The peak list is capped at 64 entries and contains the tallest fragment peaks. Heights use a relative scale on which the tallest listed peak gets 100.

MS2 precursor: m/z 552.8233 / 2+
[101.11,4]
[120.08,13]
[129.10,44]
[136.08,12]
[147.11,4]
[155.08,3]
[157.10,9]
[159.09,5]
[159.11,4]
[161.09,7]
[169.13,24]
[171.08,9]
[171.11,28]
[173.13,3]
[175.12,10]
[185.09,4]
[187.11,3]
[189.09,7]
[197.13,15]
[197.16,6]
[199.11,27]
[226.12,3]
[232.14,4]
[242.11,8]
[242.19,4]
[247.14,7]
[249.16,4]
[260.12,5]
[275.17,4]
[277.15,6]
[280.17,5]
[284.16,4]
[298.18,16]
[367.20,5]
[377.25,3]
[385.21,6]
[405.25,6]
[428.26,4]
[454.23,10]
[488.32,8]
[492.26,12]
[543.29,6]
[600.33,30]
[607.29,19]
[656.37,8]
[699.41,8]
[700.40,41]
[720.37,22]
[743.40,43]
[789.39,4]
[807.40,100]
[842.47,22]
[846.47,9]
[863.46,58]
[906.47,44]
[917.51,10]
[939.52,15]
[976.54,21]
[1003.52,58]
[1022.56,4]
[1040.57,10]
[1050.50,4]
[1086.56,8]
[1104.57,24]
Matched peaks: {"101.11": "a1", "136.08": "imm Y", "175.12": "y1", "242.19": "b2", "377.25": "a3", "405.25": "b3", "488.32": "y4", "700.40": "y6", "863.46": "y7", "976.54": "y8"}
Interpretation: KIYPDSLLR
Reliability: secure, 99%
Mods: none
Precursor mass error: -1.7 ppm
Stretches of unproven order: P4-D5, S6-L8

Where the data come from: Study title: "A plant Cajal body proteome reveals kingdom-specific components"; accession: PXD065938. In terms of species, the sample is from Nicotiana benthamiana. Experimental condition: material: leaf nuclear fractions and isolated Cajal bodies; extract: fluorescence-activated sorted nuclei and particles, crosslink reversed; method: label-free, Orbitrap Exploris 480, top20 HCD; pooled peak list. The peptides come from proteins digested with trypsin. The software merged each recognised isotope cluster into one peak at charge 1.